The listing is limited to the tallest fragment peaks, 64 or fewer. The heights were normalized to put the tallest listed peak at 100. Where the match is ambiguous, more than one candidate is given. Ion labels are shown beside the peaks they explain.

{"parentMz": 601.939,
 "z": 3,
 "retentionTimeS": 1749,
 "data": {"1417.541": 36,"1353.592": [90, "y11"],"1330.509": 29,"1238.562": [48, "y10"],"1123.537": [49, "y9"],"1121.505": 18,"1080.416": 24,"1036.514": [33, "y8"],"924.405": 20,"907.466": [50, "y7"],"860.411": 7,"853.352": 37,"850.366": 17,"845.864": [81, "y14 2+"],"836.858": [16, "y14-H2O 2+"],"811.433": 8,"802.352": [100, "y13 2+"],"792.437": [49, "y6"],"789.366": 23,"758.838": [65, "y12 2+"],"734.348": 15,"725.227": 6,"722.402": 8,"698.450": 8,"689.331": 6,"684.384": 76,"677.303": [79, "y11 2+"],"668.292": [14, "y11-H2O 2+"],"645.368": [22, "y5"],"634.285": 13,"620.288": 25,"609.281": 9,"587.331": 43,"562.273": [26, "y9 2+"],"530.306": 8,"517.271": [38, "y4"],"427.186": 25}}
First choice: LSSYDDSEDFKQDVR - 99%
Modifications: none; Calculated monoisotopic mass: 1802.7959 Da; Explained intensity: 62%; Cleavages seen: 11 of 14; Precursor neutral mass: 1802.795 Da; Order not shown by the fragments: Q12-R15

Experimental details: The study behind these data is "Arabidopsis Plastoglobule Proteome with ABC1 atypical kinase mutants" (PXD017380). The sample material stems from Arabidopsis thaliana. Conditions of this sample: strain: Col-0; time: 2.5 weeks growth; medium: soil, 16 hour photoperiod. Cleaved with trypsin. For these measurements the instrument was Q Exactive.